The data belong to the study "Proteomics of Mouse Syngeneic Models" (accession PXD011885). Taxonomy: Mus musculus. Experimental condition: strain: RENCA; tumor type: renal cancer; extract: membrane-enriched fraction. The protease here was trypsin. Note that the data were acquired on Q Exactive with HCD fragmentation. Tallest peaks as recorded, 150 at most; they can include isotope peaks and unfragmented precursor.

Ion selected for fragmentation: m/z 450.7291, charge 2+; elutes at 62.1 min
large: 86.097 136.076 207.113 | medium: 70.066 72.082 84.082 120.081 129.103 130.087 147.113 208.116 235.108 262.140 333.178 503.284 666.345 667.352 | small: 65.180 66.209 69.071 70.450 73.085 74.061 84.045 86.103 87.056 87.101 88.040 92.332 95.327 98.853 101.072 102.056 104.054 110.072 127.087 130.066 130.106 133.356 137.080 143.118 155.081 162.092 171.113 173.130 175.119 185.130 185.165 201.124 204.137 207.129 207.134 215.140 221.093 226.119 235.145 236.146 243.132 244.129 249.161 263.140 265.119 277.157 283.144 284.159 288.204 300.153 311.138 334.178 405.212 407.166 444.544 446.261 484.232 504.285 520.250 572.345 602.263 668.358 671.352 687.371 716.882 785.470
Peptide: SFYGIADK - high, 99%
Mods: none; Formula: C42H61N9O13; Monoisotopic mass: 899.4389 Da; Precursor error: +5.3 ppm; Explained intensity: 75%; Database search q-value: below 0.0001; Organism: Mus musculus; Observed mass: 899.444 Da; Order not fixed by the main ion series: S1-F2
Annotation:
  147.113 y1
  262.140 y2
  333.178 y3
  446.261 y4
  503.284 y5
  666.345 y6
  235.108 b2
  129.103 y1-H2O
  130.087 y1-NH3
  244.129 y2-H2O
  207.113 a2
  143.118 int GI-CO
  171.113 int GI
  185.130 int IA
  221.093 int YG
  283.144 int FY-CO
  311.138 int FY
  334.178 int YGI
  405.212 int YGIA
  84.082 immonium K-NH3
  86.097 immonium L/I
  88.040 immonium D
  120.081 immonium F
  136.076 immonium Y
  87.101 immonium L/I iso1
  130.106 y1-H2O iso1
  137.080 immonium Y iso1
  208.116 a2 iso1
  504.285 y5 iso1
  667.352 y6 iso1
  668.358 y6 iso2